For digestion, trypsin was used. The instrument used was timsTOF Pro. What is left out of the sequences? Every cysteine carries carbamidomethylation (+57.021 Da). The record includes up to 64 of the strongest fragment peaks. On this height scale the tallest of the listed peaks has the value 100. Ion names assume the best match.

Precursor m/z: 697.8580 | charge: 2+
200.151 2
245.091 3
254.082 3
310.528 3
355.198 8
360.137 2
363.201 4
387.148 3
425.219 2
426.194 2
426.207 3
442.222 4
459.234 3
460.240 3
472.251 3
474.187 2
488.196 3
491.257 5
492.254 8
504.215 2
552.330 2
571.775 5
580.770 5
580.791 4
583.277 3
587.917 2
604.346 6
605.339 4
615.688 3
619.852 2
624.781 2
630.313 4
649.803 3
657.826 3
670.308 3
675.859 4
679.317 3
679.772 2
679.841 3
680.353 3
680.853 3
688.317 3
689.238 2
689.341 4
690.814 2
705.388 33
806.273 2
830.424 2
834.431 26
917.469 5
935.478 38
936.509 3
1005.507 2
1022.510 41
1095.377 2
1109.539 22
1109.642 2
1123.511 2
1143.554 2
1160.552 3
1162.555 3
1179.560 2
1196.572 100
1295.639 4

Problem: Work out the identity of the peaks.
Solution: 363.201 y(3) +TSR | 491.257 y(4) +Q | 604.346 y(5) +L | 705.388 y(6) +T | 834.431 y(7) +E | 935.478 y(8) +T | 1022.510 y(9) +S | 1109.539 y(10) +S | 1196.572 y(11) +S | 1295.639 y(12) +V | 460.240 b(5) | 917.469 y(8)-H2O | 459.234 y(8)-H2O++ | 355.198 b(4)-H2O | 689.341 prec-NH3++

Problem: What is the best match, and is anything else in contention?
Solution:
- VVSSSTETLQTSR (prob. 99%)

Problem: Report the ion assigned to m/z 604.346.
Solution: m/z 604.346 is identified as y(5), representing the last 5 residues (LQTSR), charge 1+.

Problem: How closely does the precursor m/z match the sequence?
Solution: Compared with the calculated m/z (697.8597), the error amounts to -2.5 ppm.

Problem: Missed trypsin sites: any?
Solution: No site was missed.

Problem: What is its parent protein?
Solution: Keratin, type I cytoskeletal 13-like (LOC115177937, A0A673ZIC1, Salmo trutta), residues 279 to 291.